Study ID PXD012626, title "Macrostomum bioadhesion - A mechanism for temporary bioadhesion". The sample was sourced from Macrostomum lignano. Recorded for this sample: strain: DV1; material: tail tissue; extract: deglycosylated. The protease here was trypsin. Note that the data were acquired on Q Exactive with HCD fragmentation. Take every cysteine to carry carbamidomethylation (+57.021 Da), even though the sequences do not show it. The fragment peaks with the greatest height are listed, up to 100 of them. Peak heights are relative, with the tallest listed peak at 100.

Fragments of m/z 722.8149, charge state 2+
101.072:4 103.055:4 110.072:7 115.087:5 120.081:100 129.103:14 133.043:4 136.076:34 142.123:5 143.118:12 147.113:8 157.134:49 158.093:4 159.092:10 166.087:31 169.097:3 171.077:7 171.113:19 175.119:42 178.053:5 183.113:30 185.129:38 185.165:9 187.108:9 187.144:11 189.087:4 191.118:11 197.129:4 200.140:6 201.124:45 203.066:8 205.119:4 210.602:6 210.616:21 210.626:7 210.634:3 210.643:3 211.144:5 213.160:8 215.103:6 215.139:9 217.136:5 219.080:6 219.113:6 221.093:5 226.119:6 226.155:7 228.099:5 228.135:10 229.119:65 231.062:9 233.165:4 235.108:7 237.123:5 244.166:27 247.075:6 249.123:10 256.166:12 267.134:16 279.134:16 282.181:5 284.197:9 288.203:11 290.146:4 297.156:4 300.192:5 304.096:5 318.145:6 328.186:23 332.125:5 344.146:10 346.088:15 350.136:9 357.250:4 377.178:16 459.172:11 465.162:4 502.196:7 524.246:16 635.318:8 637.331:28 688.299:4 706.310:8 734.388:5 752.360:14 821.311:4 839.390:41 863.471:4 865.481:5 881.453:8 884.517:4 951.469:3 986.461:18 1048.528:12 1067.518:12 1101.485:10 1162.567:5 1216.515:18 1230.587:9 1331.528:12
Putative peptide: LDDDFSDLFSN[Deamidated]R
Certainty: secure
Also possible: none in contention
Molecular formula: C62H89N15O25
Error: -0.1 ppm
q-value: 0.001
Taxon: Macrostomum lignano
Fragment annotation:
- immonium F, 120.081
- b2, 229.119
- a2, 201.124
- y1, 175.119
- y7, 839.390
- y5, 637.331
- y10, 1216.515
- y8, 986.461
- y3, 377.178
- y4, 524.246
- int DDD, 346.088
- y6, 752.360
- b4, 459.172
- b3, 344.146
- y9, 1101.485
- int DFS, 350.136
- int DFS-H2O, 332.125
- y2, 290.146
- y1-NH3, 158.093
- int DDFS, 465.162